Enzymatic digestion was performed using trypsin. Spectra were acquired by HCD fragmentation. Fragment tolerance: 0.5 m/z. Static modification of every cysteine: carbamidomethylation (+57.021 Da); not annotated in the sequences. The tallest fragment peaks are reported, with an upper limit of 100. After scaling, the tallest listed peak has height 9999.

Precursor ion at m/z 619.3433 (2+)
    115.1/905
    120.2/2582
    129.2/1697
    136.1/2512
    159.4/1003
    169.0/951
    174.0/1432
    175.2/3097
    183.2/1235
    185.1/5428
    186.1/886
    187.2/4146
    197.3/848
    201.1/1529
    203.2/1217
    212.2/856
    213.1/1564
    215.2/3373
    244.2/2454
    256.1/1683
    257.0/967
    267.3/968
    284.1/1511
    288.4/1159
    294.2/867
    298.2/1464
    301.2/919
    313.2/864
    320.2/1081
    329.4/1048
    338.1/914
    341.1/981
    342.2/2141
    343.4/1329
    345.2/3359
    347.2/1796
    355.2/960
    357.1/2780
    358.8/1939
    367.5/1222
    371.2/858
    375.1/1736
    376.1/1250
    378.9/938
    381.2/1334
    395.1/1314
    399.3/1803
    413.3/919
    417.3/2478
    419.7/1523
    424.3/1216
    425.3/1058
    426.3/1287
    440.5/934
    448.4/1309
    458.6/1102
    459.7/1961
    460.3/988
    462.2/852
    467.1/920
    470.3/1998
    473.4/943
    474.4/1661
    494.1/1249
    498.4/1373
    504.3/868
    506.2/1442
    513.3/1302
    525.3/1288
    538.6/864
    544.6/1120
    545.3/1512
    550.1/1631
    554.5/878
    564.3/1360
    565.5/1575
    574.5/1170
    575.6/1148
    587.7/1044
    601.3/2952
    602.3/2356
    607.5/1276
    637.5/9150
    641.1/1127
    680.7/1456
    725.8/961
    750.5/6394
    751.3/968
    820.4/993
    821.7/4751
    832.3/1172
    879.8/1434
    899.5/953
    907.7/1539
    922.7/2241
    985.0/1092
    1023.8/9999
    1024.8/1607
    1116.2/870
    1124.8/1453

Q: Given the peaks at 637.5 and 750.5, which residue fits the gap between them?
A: The residue mass of leucine or isoleucine (L/I) is 113.1, which matches the gap of 113.0.

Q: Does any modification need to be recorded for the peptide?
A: Modifications to report: none.

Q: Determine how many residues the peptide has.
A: Number of residues: 11.

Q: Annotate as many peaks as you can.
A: {"y_9": 1023.8, "y_5": 637.5, "y_6": 750.5, "y_7": 821.7, "a_2": 187.2, "b_2": 215.2, "y_3": 345.2, "y_1": 175.2, "b_6": 601.3, "immonium Y": 136.1, "b_4": 417.3, "y_8": 922.7, "b_5-H2O": 470.3, "b_4-H2O": 399.3, "y_4": 474.4, "y_9+i": 1024.8, "b_3-H2O": 298.2, "y_10": 1124.8, "a_3": 288.4, "b_2-H2O": 197.3}

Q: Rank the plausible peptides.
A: LTTTAIYELGR
How sure: confident
Also possible: nothing close

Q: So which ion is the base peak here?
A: The signal at m/z 1023.8 corresponds to y_9, namely the last 9 residues (TTAIYELGR), charge 1+.

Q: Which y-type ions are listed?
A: y1, y3, y4, y5, y6, y7, y8, y9 and y10.